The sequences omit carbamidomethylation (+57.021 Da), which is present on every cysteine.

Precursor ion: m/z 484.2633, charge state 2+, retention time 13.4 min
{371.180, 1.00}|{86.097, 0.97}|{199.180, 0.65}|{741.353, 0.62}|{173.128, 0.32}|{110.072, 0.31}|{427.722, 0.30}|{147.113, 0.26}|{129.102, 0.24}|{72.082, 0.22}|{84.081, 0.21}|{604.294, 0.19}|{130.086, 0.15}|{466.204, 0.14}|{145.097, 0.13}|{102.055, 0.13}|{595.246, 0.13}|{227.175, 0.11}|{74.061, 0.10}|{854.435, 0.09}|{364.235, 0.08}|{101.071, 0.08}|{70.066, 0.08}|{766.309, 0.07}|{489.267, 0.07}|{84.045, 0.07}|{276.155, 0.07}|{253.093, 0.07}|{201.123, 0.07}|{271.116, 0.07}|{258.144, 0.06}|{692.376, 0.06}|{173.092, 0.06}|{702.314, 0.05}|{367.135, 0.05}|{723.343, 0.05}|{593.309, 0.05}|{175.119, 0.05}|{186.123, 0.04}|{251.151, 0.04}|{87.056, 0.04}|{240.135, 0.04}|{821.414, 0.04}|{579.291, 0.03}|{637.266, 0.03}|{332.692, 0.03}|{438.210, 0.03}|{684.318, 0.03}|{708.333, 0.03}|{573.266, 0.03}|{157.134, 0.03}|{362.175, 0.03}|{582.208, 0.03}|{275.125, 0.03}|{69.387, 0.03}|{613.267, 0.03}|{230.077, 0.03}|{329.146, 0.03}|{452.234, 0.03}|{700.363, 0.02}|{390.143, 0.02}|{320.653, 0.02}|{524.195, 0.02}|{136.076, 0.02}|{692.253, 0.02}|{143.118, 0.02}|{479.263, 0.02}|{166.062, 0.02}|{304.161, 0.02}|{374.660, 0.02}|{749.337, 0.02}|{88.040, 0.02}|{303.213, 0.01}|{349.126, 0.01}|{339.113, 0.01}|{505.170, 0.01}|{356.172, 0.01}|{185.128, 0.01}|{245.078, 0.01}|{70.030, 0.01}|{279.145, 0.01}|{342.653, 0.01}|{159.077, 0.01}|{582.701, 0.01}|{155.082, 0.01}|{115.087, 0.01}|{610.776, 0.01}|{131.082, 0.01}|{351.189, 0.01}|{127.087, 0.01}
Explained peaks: 72.08 [imm. V], 84.05 [imm. E-H2O], 84.08 [imm. K-NH3], 86.10 [imm. L/I], 87.06 [imm. N], 88.04 [imm. D], 102.06 [imm. E], 110.07 [imm. H], 129.10 [y_1-H2O], 130.09 [y_1-NH3], 147.11 [y_1], 199.18 [a_2], 227.18 [b_2], 230.08 [int. DN], 240.14 [b_4++], 251.15 [int. IH], 253.09 [int. HD], 258.14 [y_2-H2O], 276.16 [y_2], 329.15 [int. DNV], 362.18 [y_6-H2O++], 364.24 [b_3], 367.14 [int. HDN], 371.18 [y_6++], 427.72 [y_7++], 466.20 [int. HDNV], 479.26 [b_4], 489.27 [y_4], 593.31 [b_5], 604.29 [y_5], 692.38 [b_6], 723.34 [y_6-H2O], 741.35 [y_6], 821.41 [b_7], 854.44 [y_7]
Matches:
- IIHDNVEK | 0.99
Theoretical neutral mass: 966.5134 Da; Explained intensity: 76%; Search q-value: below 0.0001; Neutral mass: 966.512 Da; Residues the ladder does not order: none

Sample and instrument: Sample organism: Methylocystis hydrogenophila. Sample conditions: strain: SC2; material: cells. For digestion, trypsin was used. Mass spectrometer used: Q Exactive.